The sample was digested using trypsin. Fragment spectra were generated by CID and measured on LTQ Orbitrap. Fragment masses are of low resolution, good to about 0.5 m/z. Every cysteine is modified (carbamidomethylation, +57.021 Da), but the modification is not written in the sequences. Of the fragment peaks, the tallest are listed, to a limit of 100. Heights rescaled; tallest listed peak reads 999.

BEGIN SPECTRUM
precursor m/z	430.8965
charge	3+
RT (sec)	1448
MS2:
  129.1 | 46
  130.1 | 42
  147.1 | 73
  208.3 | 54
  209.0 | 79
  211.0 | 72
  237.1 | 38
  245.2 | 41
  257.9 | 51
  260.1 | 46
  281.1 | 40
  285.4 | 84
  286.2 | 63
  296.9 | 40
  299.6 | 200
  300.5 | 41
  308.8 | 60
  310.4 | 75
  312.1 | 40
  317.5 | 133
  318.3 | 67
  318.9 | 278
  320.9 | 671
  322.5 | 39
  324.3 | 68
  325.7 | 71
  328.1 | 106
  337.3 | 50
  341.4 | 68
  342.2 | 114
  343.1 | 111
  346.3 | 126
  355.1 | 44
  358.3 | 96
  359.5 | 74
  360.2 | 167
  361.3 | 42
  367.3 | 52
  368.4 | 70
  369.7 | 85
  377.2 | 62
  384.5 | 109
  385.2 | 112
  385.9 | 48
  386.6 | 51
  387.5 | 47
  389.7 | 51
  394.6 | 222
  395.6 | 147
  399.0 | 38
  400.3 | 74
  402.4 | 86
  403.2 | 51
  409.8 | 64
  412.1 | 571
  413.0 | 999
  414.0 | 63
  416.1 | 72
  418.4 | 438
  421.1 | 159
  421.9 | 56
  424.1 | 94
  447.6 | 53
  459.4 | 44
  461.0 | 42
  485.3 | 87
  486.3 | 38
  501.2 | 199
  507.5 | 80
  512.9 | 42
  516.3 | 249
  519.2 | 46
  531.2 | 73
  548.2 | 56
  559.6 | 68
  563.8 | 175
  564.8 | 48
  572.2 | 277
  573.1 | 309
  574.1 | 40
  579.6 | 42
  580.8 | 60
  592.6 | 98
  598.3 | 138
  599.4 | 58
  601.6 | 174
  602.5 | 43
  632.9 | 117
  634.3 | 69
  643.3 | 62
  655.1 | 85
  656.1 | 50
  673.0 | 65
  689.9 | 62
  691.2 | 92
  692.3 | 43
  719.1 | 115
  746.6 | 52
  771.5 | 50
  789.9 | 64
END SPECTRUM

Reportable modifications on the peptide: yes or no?
Yes. To report: oxidation on M4.

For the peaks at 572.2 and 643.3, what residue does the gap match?
The distance between the peaks is 71.1, which fits the residue mass of alanine (A), 71.0.

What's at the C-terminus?
Lysine, i.e. K.

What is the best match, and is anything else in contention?
GVGM(ox)TGEAAAGLIK
Confidence in the match: very strong, 98%

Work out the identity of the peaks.
147.1 [y1] | 260.1 [y2] | 501.2 [y5] | 572.2 [y6] | 643.3 [y7] | 519.2 [b6] | 719.1 [b8] | 360.2 [b8^2] | 516.3 [b12^2] | 573.1 [b13^2] | 412.1 [y4-H2O] | 563.8 [b13-H2O^2]

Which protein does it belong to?
V/A-type H+-transporting ATPase subunit K (C8U37_101250, A0A2T5IRF5), residues 38 to 51.

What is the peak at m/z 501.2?
m/z 501.2: y5, the last 5 residues (AGLIK), charge 1+.

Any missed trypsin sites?
None were missed.

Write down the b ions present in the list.
b6, b8, b12 and b13.